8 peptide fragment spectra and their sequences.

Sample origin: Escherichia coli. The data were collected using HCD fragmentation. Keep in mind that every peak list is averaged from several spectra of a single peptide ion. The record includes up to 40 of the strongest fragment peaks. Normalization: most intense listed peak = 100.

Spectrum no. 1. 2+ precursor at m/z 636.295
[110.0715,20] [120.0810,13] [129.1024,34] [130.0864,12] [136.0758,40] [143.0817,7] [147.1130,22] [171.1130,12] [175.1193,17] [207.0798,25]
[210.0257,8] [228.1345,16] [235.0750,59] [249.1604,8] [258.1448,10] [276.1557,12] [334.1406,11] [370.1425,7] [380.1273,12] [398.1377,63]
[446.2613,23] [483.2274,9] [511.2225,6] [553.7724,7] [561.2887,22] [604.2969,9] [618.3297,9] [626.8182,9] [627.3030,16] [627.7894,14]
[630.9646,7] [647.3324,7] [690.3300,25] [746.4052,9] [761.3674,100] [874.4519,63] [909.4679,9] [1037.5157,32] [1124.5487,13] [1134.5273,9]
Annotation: 129.1024 is y1-H2O, 130.0864 is y1-NH3, 136.0758 is immonium Y, 147.1130 is y1, 171.1130 is internal GI, 207.0798 is a2, 235.0750 is b2, 258.1448 is y2-H2O, 276.1557 is y2, 370.1425 is a3, 380.1273 is b3-H2O, 398.1377 is b3, 446.2613 is y4, 483.2274 is a4, 511.2225 is b4, 553.7724 is y10-H2O 2+, 561.2887 is y5, 690.3300 is y6, 761.3674 is y7, 874.4519 is y8, 1037.5157 is y9, 1124.5487 is y10
Leading candidate: [Methylthio]-TSYIAEDGIEK
Confidence: 99%
Theoretical neutral mass: 1270.5751 Da
Residues whose order the peaks leave open: G8-I9

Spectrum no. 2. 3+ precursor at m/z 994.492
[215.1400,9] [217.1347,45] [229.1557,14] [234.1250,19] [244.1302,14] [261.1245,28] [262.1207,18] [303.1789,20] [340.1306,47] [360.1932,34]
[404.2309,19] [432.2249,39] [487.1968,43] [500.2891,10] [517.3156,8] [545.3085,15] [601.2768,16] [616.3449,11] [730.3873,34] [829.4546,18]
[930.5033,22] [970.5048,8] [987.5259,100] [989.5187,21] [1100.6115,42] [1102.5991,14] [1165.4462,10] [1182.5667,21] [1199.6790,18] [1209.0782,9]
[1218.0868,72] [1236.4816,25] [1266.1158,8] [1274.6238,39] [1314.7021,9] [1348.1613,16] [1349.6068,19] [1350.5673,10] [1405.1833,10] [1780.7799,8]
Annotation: 303.1789 is y2, 404.2309 is a4, 432.2249 is b4, 517.3156 is a5, 545.3085 is b5, 616.3449 is b6, 730.3873 is y6, 829.4546 is y7, 930.5033 is y8, 970.5048 is y9-NH3, 987.5259 is y9, 1100.6115 is y10, 1199.6790 is y11, 1314.7021 is y12
Leading candidate: GINFIACPTCSRQEFDVIGTVNALEQR
Confidence: 90%
Theoretical neutral mass: 2980.4535 Da
Species: Escherichia coli
Residues whose order the peaks leave open: G1-F4, C7-F15, N22-E25, Q26-R27

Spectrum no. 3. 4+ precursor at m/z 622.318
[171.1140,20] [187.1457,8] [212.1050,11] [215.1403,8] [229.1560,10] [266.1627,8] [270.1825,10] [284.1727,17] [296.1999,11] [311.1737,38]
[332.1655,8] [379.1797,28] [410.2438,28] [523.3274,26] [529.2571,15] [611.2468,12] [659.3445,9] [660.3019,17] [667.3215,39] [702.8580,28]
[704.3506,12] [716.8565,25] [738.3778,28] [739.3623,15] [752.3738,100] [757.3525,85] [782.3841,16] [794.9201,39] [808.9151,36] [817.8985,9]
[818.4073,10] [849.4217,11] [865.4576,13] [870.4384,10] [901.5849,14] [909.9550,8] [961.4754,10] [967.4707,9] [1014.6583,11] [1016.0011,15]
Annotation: 171.1140 is b2, 266.1627 is y2-H2O, 270.1825 is b3, 284.1727 is y2, 379.1797 is y6 2+, 529.2571 is y4, 611.2468 is internal PMNMH, 660.3019 is y5, 757.3525 is y6, 870.4384 is y7, 967.4707 is y17 2+, 1016.0011 is y18 2+
Leading candidate: GIVWPDAIAPFQVAILPMNMHK + a potassium ion in place of a proton (+37.956 Da) (site open)
Confidence: 90%
Species: Escherichia coli

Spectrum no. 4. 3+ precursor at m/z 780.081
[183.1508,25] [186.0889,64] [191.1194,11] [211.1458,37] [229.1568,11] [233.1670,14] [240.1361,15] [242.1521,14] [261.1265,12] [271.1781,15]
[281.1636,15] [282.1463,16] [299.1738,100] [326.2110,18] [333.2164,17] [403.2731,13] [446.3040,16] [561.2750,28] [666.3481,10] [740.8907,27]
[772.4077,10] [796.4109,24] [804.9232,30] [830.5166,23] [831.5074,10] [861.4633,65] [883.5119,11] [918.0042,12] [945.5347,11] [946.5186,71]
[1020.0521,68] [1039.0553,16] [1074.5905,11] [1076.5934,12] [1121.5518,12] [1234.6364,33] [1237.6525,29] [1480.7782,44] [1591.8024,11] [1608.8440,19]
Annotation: 186.0889 is internal QG, 229.1568 is y2-NH3, 242.1521 is internal IQ, 282.1463 is b3-H2O, 299.1738 is internal IQG, 333.2164 is y3, 446.3040 is y4, 740.8907 is y13 2+, 796.4109 is y14-NH3 2+, 804.9232 is y14 2+, 830.5166 is y7, 831.5074 is y7 isotope, 861.4633 is y15 2+, 918.0042 is y16 2+, 945.5347 is y8, 946.5186 is y17 2+, 1020.0521 is y18 2+, 1074.5905 is y9, 1076.5934 is y19 2+, 1237.6525 is y10, 1480.7782 is y13, 1591.8024 is y14-NH3, 1608.8440 is y14
Leading candidate: N[Deamidated]ALFGIIQGSVYEDLRDISVK
Confidence: 99%
Theoretical neutral mass: 2337.2216 Da
Species: Escherichia coli
Residues whose order the peaks leave open: N1-A2, G9-V11, L15-D17, S19-K21

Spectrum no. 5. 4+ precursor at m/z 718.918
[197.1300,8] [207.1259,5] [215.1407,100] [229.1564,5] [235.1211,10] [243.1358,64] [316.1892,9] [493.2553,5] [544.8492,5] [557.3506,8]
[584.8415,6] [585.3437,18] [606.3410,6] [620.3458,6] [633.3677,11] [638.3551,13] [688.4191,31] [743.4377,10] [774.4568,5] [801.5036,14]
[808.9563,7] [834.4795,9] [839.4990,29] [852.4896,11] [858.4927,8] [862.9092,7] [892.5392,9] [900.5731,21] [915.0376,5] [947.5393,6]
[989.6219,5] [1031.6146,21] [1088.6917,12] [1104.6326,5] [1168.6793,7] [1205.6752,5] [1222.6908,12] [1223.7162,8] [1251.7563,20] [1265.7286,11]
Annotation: 197.1300 is internal PV, 207.1259 is internal PH-CO, 215.1407 is a2, 235.1211 is internal PH, 243.1358 is b2, 584.8415 is y10 2+, 633.3677 is y11 2+, 688.4191 is y6, 774.4568 is y20 3+, 801.5036 is y7, 900.5731 is y8, 1031.6146 is y9, 1104.6326 is y19 2+, 1168.6793 is y10, 1265.7286 is y11
Leading candidate: IEIPVLPLR[Deamidated]DVVVYPHMVIPLFVGR
Confidence: 90%
Theoretical neutral mass: 2871.6449 Da
Species: Escherichia coli
Residues whose order the peaks leave open: I1-E2, I3-V5, P7-Y14, P20-R25

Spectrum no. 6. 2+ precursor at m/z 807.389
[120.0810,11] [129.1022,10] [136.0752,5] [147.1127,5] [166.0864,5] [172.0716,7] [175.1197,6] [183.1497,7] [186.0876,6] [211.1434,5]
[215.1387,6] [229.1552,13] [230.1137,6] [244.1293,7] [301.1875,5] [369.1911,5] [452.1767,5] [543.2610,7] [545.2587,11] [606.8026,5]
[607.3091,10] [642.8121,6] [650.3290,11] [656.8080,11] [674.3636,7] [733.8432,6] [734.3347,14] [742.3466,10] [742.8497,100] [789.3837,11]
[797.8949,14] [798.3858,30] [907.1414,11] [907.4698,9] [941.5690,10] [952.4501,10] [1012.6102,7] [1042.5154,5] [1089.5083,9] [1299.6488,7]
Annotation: 136.0752 is immonium Y, 175.1197 is y1, 186.0876 is b2, 545.2587 is y8 2+, 650.3290 is y10 2+, 674.3636 is y5, 789.3837 is y6, 798.3858 is p-H2O 2+, 952.4501 is y7, 1089.5083 is y8, 1299.6488 is y10
Leading candidate: ANEPLHYDWEALR
Confidence: 99%
Theoretical neutral mass: 1612.7634 Da
Species: Escherichia coli
Residues whose order the peaks leave open: A1-N2, P4-L5, W9-L12

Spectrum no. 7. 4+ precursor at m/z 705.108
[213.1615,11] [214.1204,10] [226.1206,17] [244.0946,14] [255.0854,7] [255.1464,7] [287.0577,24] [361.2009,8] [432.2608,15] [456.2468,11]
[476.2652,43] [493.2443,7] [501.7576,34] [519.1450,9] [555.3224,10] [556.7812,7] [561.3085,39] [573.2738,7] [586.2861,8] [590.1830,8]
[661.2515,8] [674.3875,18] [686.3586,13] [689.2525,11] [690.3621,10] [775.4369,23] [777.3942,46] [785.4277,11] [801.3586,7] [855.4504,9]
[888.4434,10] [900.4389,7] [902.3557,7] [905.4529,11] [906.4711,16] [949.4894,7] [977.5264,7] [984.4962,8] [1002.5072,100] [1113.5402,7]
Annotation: 432.2608 is y4, 561.3085 is y5, 586.2861 is b5, 674.3875 is y6, 690.3621 is y13 2+, 775.4369 is y7, 855.4504 is b16 2+, 906.4711 is y8, 977.5264 is y9
Leading candidate: FMAVHPDVQDKGLGTLMAMTLESVAR
Confidence: 90%
Theoretical neutral mass: 2816.4023 Da
Species: Escherichia coli
Residues whose order the peaks leave open: F1-H5, P6-L13, G14-L16, S23-R26

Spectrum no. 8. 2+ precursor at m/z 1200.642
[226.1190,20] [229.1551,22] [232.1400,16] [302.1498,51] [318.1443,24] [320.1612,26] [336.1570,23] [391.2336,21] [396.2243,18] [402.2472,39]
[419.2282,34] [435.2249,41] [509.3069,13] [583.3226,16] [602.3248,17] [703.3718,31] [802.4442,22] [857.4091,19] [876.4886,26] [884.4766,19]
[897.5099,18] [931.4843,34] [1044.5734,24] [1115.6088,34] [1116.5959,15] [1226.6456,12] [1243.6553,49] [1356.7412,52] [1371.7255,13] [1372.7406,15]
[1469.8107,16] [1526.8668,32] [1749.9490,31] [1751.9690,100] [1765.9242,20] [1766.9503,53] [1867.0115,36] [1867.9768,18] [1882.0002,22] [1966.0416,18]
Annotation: 226.1190 is internal PQ, 232.1400 is y2, 302.1498 is b3-H2O, 320.1612 is b3, 396.2243 is internal PQGI, 402.2472 is y4, 435.2249 is b4, 509.3069 is internal PQGII, 602.3248 is y6, 703.3718 is y7, 802.4442 is y8, 857.4091 is b8-NH3, 876.4886 is y17 2+, 1115.6088 is y11, 1116.5959 is y11 isotope, 1226.6456 is y12-NH3, 1243.6553 is y12, 1356.7412 is b13, 1469.8107 is b14, 1526.8668 is y15, 1751.9690 is y17, 1867.0115 is y18, 1966.0416 is y19
Leading candidate: ATFV[Oxidation]VDPQGIIQAIEVTAEGIGR
Confidence: 99%
Theoretical neutral mass: 2399.2696 Da
Species: Escherichia coli
Residues whose order the peaks leave open: A1-F3, P7-Q8, G9-I11, A18-E19, G20-I21, G22-R23